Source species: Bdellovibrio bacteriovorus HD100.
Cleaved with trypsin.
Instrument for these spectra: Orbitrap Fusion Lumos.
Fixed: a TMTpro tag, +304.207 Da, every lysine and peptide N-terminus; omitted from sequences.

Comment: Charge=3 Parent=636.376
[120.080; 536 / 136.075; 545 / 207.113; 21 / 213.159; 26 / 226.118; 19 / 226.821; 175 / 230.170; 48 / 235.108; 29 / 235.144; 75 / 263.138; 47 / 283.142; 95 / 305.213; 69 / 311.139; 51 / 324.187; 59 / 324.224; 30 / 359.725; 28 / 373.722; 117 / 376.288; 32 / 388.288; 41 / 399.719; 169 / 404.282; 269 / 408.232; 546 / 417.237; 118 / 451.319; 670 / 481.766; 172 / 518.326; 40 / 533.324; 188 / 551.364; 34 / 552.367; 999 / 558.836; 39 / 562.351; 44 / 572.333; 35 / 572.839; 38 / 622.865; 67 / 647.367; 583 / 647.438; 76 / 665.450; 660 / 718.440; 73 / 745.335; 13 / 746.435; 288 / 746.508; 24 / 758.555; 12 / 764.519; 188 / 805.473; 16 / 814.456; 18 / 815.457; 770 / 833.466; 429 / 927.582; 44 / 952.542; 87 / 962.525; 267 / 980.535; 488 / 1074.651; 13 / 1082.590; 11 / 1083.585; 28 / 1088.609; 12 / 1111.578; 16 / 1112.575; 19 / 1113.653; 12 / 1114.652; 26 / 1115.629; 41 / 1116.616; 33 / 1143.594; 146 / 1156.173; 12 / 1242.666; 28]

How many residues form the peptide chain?
Residue count: 11.

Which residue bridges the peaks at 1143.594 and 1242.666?
A difference of 99.072 is observed; it matches valine (V), residue mass 99.068.

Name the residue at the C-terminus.
Lysine, written K.

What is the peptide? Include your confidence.
VENVSFYVLTK, probability 99%

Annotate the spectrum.
y1 at 451.32, y2 at 552.37, y3 at 665.45, y4 at 764.52, y5 at 927.58, y6 at 1074.65, b1 at 404.28, b2 at 533.32, b3 at 647.37, b4 at 746.44, b5 at 833.47, b6 at 980.54, b7 at 1143.59, b8 at 1242.67, y3-H2O at 647.44, y3-H2O 2+ at 324.22, y4-H2O at 746.51, b5-H2O at 815.46, b6-H2O at 962.53, a1 at 376.29, a4 at 718.44, a5 at 805.47, a6 at 952.54, int. SF-CO at 207.11, int. VL at 213.16, int. SF at 235.11, int. YV-CO at 235.14, int. YV at 263.14, int. FY-CO at 283.14, int. FY at 311.14, F immonium at 120.08, Y immonium at 136.08, intact tag at 305.21

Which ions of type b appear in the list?
b1, b2, b3, b4, b5, b6, b7 and b8.